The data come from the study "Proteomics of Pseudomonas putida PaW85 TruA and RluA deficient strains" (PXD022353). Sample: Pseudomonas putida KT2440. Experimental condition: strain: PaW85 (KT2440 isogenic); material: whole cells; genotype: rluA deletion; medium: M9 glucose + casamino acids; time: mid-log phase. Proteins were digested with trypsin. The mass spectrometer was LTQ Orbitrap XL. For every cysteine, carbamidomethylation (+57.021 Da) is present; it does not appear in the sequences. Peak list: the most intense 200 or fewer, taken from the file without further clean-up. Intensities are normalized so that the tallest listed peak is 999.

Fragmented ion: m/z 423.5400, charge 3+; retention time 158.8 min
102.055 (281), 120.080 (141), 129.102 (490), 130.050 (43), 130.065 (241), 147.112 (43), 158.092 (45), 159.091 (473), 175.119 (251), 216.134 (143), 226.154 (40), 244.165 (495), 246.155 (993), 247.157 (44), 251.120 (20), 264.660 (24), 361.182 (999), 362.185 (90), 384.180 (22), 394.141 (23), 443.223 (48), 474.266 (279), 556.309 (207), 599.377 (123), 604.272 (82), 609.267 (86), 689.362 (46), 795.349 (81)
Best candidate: SKFMDWIDAR (99%)
Modifications: none
Elemental formula: C57H85N15O16S
Calculated mass: 1267.6019 Da
Precursor error: -3.0 ppm
Bonds covered: 6 of 9
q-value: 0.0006
Taxon: Pseudomonas putida
Neutral mass: 1267.598 Da
Stretches of unproven order: S1-K2, F3-D5
Assigned peaks:
175.119	y1
246.155	y2
361.182	y3
474.266	y4
216.134	b2
609.267	b5
795.349	b6
158.092	y1-NH3
394.141	FMD internal
120.080	Imm-F
159.091	Imm-W
247.157	y2 isotope
362.185	y3 isotope